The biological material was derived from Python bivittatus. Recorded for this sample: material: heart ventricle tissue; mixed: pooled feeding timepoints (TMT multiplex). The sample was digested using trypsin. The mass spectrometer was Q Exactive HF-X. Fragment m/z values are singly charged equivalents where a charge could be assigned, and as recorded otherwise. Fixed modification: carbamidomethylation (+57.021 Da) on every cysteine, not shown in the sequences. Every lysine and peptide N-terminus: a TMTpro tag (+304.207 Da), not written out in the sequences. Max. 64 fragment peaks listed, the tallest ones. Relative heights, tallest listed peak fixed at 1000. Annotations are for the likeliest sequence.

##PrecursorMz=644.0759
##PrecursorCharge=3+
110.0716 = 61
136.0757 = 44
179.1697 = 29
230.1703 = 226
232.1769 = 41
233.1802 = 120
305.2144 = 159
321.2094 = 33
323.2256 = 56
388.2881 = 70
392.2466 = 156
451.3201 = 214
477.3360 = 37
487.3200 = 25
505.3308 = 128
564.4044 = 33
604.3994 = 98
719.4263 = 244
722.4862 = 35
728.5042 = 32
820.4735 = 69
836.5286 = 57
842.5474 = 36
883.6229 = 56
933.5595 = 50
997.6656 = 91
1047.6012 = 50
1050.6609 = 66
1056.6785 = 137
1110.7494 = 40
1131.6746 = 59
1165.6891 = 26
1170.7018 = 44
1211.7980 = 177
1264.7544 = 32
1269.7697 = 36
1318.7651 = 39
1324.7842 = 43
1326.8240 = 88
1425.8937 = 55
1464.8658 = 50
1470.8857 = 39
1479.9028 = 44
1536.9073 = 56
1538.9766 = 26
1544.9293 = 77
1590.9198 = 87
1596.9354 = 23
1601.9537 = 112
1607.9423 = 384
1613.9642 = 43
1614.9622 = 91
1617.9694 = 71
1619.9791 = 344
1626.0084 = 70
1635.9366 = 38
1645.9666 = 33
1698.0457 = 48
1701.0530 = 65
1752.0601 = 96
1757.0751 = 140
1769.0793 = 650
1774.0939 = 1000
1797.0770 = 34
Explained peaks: 451.3201 -> y1, 883.6229 -> y2, 997.6656 -> y3, 1110.7494 -> y4, 1211.7980 -> y5, 1326.8240 -> y6, 1425.8937 -> y7, 1538.9766 -> y8, 392.2466 -> b1, 505.3308 -> b2, 604.3994 -> b3, 719.4263 -> b4, 820.4735 -> b5, 933.5595 -> b6, 1047.6012 -> b7, 1479.9028 -> b8, 487.3200 -> b2-H2O, 477.3360 -> a2, 305.2144 -> intact tag
Proposed sequence: SIVDTLNKK (99%)
Chemical formula: C68[13C]21H155N15[15N]6O24 | Monoisotopic mass: 1929.2080 Da | Share of listed intensity explained: 27% | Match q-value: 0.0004 | Protein: Fibrinogen beta chain (FGB, A0A9F2RBZ6) | Protein positions: 208-216